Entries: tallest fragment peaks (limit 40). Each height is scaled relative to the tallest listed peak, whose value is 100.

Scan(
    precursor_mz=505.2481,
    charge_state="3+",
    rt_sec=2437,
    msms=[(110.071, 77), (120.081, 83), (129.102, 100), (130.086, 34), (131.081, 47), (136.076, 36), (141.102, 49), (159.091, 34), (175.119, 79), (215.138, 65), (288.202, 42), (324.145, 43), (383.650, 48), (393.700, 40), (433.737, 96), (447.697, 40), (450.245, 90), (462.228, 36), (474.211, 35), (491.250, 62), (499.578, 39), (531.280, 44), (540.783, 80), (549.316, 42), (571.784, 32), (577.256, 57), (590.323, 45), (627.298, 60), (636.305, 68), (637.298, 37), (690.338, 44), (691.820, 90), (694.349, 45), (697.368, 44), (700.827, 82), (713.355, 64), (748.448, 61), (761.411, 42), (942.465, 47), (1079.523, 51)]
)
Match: IEEALGDKAVFAGR plus a calcium ion in place of two protons (+37.947 Da), site not determined (90%)
Protein match: Beta-enolase (Eno3, P21550)
Organism: Mus musculus
Assigned peaks: 120.08 = Imm-F | 175.12 = y1 | 215.14 = a2 | 447.70 = b8++ | 450.25 = y4 | 474.21 = b9-H2O++ | 499.58 = p-NH3+++ | 549.32 = y5 | 571.78 = y11++ | 627.30 = y12-H2O++ | 636.31 = y12++ | 691.82 = y13-H2O++ | 700.83 = y13++ | 748.45 = y7

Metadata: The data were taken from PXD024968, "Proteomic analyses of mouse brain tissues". Source species: Mus musculus. Proteolytic enzyme: trypsin. MS instrument: Q Exactive HF | fragmentation: HCD.